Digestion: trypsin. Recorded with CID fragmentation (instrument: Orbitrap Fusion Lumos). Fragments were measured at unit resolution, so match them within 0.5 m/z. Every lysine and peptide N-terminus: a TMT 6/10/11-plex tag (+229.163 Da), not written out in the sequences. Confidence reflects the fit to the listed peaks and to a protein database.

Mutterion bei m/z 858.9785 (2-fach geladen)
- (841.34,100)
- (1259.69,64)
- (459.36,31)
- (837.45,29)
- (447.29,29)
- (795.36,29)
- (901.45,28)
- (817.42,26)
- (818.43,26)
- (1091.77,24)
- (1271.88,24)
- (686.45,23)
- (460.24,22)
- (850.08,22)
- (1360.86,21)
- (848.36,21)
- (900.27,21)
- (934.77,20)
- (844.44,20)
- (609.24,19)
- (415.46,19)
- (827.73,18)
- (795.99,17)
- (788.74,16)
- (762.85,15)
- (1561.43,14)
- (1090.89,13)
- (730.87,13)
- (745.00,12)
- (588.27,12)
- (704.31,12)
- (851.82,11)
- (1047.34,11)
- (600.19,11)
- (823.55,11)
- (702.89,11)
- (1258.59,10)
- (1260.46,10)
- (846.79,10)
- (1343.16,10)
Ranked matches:
#1 GATPAASDIQEAK 0.90
Mods: only the fixed ones
Monoisotopic mass: 1715.9460 Da
Precursor error: -2.0 ppm
Intensity explained: 23%
Bond coverage: 4 of 12
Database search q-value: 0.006
Residues whose order the peaks leave open: G1-T3, P4-D8, Q10-E11, A12-K13
Ions assigned:
459.36,b3
447.29,y2
817.42,y5
686.45,y4-H2O
850.08,precursor-H2O++
900.27,b8
609.24,b5-H2O
704.31,y4
1258.59,y10